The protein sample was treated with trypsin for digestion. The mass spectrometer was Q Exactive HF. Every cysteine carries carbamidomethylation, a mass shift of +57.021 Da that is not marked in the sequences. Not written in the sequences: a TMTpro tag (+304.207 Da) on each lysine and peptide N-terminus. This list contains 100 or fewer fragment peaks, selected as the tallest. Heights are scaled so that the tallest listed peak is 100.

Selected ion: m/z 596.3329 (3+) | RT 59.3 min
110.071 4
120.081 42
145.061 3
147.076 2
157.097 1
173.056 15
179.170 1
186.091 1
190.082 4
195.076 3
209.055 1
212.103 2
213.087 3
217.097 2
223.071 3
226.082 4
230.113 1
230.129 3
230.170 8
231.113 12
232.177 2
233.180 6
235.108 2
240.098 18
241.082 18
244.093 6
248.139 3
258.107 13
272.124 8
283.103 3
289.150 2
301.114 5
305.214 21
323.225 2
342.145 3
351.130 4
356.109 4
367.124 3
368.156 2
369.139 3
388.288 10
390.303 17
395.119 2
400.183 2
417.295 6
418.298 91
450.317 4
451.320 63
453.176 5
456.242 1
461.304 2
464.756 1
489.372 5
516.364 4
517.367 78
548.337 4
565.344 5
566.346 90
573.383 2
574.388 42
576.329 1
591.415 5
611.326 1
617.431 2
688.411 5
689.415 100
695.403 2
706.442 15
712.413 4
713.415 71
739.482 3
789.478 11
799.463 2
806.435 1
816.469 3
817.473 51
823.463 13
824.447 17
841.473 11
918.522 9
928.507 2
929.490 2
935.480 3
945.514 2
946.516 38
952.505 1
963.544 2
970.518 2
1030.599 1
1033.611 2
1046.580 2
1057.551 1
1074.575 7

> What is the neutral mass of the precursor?
By the relation M = (m/z − 1.00728) × 3, M is 1785.977 Da.

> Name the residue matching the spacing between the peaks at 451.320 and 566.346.
It works out to 115.026, which fits aspartate (D) (residue mass 115.027).

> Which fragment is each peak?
{"451.320": "y1+", "566.346": "y2+", "713.415": "y3+", "841.473": "y4+", "970.518": "y5+", "418.298": "b1+", "517.367": "b2+", "574.388": "b3+", "689.415": "b4+", "817.473": "b5+", "946.516": "b6+", "1074.575": "b7+", "548.337": "y2-H2O+", "695.403": "y3-H2O+", "823.463": "y4-H2O+", "824.447": "y4-NH3+", "952.505": "y5-H2O+", "799.463": "b5-H2O+", "928.507": "b6-H2O+", "929.490": "b6-NH3+", "1057.551": "b7-NH3+", "390.303": "a1+", "489.372": "a2+", "789.478": "a5+", "918.522": "a6+", "1046.580": "a7+", "145.061": "GD-CO internal", "157.097": "VG internal", "173.056": "GD internal", "230.113": "QE-CO internal", "240.098": "QE-H2O internal", "244.093": "DQ internal", "258.107": "QE internal", "272.124": "VGD internal", "301.114": "GDQ internal", "400.183": "VGDQ internal", "120.081": "immonium F", "305.214": "cleaved tag"}

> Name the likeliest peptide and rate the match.
LVGDQEQFDK
Probability correct: 0.99

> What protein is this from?
Aminopeptidase B (Rnpep, O09175), residues 427 to 436.

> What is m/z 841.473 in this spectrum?
The annotation at m/z 841.473 is y4+, which stands for the last 4 residues (QFDK), charge 1+.